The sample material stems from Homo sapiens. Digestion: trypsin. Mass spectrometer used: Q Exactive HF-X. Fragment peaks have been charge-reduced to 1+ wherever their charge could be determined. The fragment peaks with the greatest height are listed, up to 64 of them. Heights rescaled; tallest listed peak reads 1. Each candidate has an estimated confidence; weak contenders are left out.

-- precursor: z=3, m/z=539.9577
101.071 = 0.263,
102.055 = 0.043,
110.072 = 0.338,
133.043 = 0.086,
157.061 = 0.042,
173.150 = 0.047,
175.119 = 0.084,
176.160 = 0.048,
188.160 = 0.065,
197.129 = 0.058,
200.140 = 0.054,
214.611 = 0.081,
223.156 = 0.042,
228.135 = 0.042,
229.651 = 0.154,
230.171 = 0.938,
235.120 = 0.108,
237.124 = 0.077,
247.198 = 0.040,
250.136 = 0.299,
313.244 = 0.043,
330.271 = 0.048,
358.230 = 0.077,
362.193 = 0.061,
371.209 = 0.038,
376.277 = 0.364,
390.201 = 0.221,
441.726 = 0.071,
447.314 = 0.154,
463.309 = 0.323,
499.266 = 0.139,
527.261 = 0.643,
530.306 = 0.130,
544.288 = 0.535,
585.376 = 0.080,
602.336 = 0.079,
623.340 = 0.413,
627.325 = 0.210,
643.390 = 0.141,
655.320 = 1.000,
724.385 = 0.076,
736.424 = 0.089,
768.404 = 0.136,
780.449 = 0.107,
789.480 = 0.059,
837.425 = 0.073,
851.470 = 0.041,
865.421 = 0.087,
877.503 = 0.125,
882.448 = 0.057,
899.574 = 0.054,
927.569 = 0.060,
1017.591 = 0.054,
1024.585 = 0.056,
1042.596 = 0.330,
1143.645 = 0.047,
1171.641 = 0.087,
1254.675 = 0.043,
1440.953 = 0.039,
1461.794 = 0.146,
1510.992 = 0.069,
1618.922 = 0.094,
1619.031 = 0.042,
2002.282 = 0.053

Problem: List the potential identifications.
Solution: (tmt)-C(cam)HQLNIC(cam)SK(tmt) (confidence 99%)

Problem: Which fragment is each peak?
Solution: 101.071 immonium Q; 110.072 immonium H; 133.043 immonium C(cam); 200.140 int. LN-CO; 223.156 y2-H2O++; 228.135 int. LN; 230.171 tag ion; 376.277 y1+; 390.201 b1+; 441.726 b5++; 463.309 y2+; 499.266 a2+; 527.261 b2+; 623.340 y3+; 627.325 a3+; 655.320 b3+; 736.424 y4+; 768.404 b4+; 865.421 b5-NH3+; 882.448 b5+

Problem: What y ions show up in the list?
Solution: y1, y2, y3 and y4.

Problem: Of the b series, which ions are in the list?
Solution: b1, b2, b3, b4 and b5.